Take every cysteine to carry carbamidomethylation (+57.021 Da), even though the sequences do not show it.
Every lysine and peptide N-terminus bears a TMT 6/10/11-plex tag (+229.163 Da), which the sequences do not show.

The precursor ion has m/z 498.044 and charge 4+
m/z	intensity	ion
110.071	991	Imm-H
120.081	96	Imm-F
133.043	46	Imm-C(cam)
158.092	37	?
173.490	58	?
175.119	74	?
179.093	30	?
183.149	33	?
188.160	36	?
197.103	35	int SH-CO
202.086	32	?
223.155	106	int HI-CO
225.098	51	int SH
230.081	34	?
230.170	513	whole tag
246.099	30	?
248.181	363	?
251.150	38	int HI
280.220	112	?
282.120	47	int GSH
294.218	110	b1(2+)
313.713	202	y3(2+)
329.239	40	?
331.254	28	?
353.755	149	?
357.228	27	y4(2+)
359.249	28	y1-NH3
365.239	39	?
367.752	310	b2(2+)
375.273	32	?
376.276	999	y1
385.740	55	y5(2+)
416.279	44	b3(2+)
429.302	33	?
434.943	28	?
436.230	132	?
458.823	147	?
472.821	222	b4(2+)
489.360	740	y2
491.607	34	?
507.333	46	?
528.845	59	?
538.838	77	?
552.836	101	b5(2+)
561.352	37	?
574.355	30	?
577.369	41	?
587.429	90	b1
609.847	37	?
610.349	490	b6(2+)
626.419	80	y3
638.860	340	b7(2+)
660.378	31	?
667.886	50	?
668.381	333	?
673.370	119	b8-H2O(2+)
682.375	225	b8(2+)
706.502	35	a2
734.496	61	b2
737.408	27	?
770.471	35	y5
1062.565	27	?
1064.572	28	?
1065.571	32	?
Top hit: KFPLCDGSHIK
Confidence in the match: 99%
Alternatives: nothing close
Theoretical neutral mass: 1988.1486 Da
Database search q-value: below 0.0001
Neutral mass: 1988.147 Da
Order not shown by the fragments: none

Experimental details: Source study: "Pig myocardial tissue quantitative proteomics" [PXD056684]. Sample species: Sus scrofa domesticus. Sample details: strain: Large White; material: myocardial tissue. Proteins were proteolysed with trypsin. Data were collected with HCD fragmentation on Orbitrap Fusion.